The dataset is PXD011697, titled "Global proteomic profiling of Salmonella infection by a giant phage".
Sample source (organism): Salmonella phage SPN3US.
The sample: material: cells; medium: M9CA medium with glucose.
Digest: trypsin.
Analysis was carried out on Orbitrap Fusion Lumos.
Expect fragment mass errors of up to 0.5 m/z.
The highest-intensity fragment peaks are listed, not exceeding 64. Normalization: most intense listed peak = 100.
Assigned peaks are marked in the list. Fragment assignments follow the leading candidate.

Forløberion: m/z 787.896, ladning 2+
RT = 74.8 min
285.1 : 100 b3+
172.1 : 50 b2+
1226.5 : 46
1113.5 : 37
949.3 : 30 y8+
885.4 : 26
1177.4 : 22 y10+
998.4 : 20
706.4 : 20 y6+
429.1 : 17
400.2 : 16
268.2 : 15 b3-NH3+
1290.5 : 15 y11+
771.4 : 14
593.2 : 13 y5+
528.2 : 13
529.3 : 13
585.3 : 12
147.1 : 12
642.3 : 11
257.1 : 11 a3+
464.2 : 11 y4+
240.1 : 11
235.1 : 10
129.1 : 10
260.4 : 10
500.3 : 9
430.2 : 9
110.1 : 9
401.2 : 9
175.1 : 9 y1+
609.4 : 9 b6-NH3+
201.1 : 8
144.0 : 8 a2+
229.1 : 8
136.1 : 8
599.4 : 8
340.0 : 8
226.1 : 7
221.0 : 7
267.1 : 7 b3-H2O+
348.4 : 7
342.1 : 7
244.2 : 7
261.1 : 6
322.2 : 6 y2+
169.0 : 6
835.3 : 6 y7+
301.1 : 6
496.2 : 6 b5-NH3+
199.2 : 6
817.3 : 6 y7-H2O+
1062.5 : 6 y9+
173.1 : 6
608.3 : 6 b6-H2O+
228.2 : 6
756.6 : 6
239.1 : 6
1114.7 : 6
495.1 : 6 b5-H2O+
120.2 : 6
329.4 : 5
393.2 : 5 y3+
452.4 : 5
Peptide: NGIIDLNELEAAM(ox)R [0.99]
Theoretical neutral mass: 1573.7770 Da; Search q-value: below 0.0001